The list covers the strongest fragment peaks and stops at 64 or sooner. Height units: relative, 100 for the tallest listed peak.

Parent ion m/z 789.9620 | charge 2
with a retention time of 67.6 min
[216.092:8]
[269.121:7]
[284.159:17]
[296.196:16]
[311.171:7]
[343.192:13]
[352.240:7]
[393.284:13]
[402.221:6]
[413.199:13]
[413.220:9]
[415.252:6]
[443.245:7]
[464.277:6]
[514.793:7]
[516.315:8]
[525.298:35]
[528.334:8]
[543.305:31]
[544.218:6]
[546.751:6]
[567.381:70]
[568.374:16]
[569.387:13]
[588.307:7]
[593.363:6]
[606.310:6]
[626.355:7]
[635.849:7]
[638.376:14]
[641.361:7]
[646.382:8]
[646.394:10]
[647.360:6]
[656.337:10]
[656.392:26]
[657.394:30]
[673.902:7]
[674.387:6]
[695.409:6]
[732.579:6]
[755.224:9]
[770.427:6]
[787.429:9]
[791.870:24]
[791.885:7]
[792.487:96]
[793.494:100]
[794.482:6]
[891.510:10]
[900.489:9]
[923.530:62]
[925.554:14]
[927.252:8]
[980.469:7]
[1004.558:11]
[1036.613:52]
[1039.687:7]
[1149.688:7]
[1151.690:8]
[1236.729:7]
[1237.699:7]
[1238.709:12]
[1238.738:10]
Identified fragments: 567.381 = y5, 792.487 = y7, 923.530 = y8, 1036.613 = y9, 1149.688 = y10, 1236.729 = y11, 343.192 = b3, 543.305 = b5, 656.392 = b6, 787.429 = b7, 674.387 = y12-NH3++, 413.199 = b4-NH3, 525.298 = b5-H2O, 638.376 = b6-H2O, 646.382 = internal-PQPPLL
Rank 1: TLQSLLMPQPPLLK
Confidence in the match: fairly high
Also possible: none in contention
PTMs: none; Chemical formula: C73H127N17O19S; Theoretical neutral mass: 1577.9215 Da; Mass error: -7.6 ppm; Backbone bonds with an ion: 6 of 13; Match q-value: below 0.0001; Observed mass: 1577.909 Da

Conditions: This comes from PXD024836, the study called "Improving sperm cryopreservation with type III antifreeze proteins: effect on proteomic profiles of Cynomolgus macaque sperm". Recorded for this sample: organism: Macaca fascicularis; material: sperm. The proteins were cleaved with trypsin. Run on timsTOF Pro.